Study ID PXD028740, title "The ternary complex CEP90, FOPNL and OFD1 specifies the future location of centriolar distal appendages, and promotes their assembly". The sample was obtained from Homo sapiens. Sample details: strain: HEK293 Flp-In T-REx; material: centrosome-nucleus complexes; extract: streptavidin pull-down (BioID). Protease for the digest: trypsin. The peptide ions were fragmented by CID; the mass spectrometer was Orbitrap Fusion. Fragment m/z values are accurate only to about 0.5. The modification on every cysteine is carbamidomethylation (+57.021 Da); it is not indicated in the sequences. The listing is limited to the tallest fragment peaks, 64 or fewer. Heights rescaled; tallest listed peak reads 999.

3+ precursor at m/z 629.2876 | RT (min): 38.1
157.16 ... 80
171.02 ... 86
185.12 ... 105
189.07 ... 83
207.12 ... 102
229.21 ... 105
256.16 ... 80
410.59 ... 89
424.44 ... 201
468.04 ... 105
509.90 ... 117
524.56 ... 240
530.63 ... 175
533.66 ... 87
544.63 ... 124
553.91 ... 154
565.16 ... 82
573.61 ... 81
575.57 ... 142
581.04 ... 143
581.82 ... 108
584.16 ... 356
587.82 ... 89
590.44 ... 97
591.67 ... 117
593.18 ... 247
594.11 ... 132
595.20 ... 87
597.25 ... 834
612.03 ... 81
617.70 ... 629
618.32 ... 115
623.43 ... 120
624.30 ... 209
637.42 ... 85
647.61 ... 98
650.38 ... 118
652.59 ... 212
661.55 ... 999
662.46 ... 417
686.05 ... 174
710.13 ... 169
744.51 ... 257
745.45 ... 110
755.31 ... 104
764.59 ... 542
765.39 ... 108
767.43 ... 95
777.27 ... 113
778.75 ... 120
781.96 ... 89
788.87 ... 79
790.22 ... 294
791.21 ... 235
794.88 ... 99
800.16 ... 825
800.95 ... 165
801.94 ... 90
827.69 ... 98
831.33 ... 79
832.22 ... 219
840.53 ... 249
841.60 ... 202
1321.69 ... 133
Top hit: HIKEEPLSEEEPCTST, likely, 80%
Precursor neutral mass: 1884.841 Da
What each peak is: 207.12 [y2+], 565.16 [y5+], 637.42 [b5+], 424.44 [b7++], 597.25 [b10++], 1321.69 [b11+], 661.55 [b11++], 710.13 [b12++], 790.22 [b13++], 840.53 [b14++], 189.07 [y2-H2O+], 587.82 [b10-H2O++], 831.33 [b14-H2O++], 468.04 [y4+ or b8++], 623.43 [precursor-H2O+++]